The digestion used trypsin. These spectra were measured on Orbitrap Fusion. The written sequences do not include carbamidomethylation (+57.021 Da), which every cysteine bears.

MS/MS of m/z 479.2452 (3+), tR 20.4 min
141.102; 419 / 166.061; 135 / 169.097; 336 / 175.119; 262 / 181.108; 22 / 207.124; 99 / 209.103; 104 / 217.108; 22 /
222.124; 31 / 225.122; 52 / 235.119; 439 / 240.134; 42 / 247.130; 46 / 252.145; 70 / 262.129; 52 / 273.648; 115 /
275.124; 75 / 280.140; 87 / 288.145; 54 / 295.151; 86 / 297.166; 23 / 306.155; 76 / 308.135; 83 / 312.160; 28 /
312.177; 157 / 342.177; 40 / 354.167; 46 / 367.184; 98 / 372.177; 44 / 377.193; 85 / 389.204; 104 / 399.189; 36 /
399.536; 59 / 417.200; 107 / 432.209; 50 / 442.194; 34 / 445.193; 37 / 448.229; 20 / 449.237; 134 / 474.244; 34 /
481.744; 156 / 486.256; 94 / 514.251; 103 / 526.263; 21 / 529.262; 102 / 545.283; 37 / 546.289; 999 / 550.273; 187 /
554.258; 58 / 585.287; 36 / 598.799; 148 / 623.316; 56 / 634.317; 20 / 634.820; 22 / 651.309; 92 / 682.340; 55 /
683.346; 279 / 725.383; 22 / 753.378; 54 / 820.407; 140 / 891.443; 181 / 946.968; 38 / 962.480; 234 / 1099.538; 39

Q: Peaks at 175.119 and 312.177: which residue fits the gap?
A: For a gap of 137.058, the match is histidine (H), with residue mass 137.059.

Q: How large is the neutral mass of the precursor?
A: A neutral mass of 1434.714 Da follows from (m/z − 1.00728) × 3.

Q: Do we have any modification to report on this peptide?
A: No reportable modification.

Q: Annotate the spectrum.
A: y1+ +R 175.12, y2+ +H 312.18, y3+ +H 449.24, y3++ 225.12, y4+ +P 546.29, y4++ 273.65, y5+ +H 683.35, y5++ 342.18, y6+ +H 820.41, y7+ +A 891.44, y8+ +A 962.48, y8++ 481.74, y9+ +H 1099.54, y9++ 550.27, y10++ +P 598.80, y10+++ 399.54, y11++ +A 634.32, b2+ +AP 169.10, b3+ +A 240.13, b5+ +PH 474.24, b6+ +A 545.28, b8+ +AH 753.38, b8++ 377.19, y2-NH3+ 295.15, y3-NH3+ 432.21, y4-NH3+ 529.26, b3-H2O+ 222.12, a2+ 141.10, a8+ 725.38, internal HA-CO 181.11, internal PH-CO 207.12, internal HA 209.10, internal PH 235.12, internal HH-CO 247.13, internal HH 275.12, internal HAA 280.14, internal APH 306.16, internal HHP 372.18, internal HAAH 417.20, internal PHAAH 514.25, internal PHAAHH 651.31, y11++ iso1 634.82

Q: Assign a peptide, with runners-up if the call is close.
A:
  APAPHAAHHPHHR [almost certain]